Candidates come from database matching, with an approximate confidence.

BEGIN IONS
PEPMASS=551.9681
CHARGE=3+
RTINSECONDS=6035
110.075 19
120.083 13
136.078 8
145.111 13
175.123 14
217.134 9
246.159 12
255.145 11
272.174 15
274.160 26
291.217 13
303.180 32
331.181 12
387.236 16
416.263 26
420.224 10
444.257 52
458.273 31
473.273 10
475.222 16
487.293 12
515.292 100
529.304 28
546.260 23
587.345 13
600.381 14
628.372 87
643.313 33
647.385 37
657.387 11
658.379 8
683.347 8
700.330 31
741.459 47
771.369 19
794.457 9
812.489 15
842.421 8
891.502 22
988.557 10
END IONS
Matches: {"(itraq4)-EGLALLAAAGPAGDAGR": 0.99}
Mods: an iTRAQ 4-plex tag on the N-terminus
Molecular formula: C68[13C]3H120N21[15N]O23
Calculated monoisotopic mass: 1652.8968 Da
Share of listed intensity explained: 58%
Cleavages seen: 11 of 16
Source protein: DUF2322 family protein (DN052_07325, A0A2W1KU06)
Protein's organism: Acidithiobacillus ferrooxidans
Order not shown by the fragments: E1-L3, G13-D14, A15-R17
Annotated peaks: 515.292 -> b4; 628.372 -> b5; 444.257 -> b3; 741.459 -> b6; 643.313 -> y7; 303.180 -> y3; 700.330 -> y8; 416.263 -> a3; 546.260 -> y6; 771.369 -> y9; 475.222 -> y5; 812.489 -> b7; 600.381 -> a5; 246.159 -> a1; 842.421 -> y10

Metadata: The sample originates from Acidithiobacillus ferrooxidans ATCC 53993. Sample details: strain: ATCC 53993; material: cells; itraq mix: control (114), adapted to 100 mM CdSO4 (115), 60 min shock in 75 mM CdSO4 (116). Digestion protease: trypsin. Instrument: TripleTOF 5600.